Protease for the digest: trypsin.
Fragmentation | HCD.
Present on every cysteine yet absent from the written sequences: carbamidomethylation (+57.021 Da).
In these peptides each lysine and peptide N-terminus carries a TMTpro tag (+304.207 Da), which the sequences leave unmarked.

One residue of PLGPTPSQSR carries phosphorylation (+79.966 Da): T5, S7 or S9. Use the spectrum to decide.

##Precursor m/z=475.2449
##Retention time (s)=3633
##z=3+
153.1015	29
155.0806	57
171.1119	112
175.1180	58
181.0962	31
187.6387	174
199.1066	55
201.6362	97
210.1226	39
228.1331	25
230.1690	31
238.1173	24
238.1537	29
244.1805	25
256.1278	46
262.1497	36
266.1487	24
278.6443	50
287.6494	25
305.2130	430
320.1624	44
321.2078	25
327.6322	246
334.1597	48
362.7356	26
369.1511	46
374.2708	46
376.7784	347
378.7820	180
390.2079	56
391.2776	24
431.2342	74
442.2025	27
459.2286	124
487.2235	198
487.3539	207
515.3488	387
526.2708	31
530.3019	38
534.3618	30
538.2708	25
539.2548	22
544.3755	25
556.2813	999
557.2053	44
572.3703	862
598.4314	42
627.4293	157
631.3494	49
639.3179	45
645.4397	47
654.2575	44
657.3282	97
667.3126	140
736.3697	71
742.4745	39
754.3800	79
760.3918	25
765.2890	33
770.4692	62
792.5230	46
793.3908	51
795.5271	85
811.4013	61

S7 is the site: PLGPTPS[Phospho]QSR. Putting the modification on S7 matches y5^2 at 327.6322, y5 at 654.2575 and b5 at 770.4692; putting it on T5 does not. Supporting ion data: y2 at 262.1497 and y3 at 390.2079. Fit: S7, not S9.

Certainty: fairly confident, 90%
Alternative assignments: PLGPTPSQS[Phospho]R, doubtful, 5%
Ions assigned (best match): internal GP (155.0806), internal LG (171.1119), y1 (175.1180), internal PT-H2O (181.0962), internal PT (199.1066), internal GPT-H2O (238.1173), internal GPT (256.1278), y2 (262.1497), y5-H3PO4^2 (278.6443), tag ion (305.2130), y5^2 (327.6322), y6-H2O^2 (369.1511), a1 (374.2708), y3 (390.2079), y4-H3PO4 (459.2286), a2 (487.3539), b2 (515.3488), a3 (544.3755), y5-H3PO4 (556.2813), y4 (557.2053), b3 (572.3703), y5 (654.2575), y6-H3PO4 (657.3282), a5 (742.4745), y7-H3PO4 (754.3800), b5 (770.4692), y8-H3PO4 (811.4013)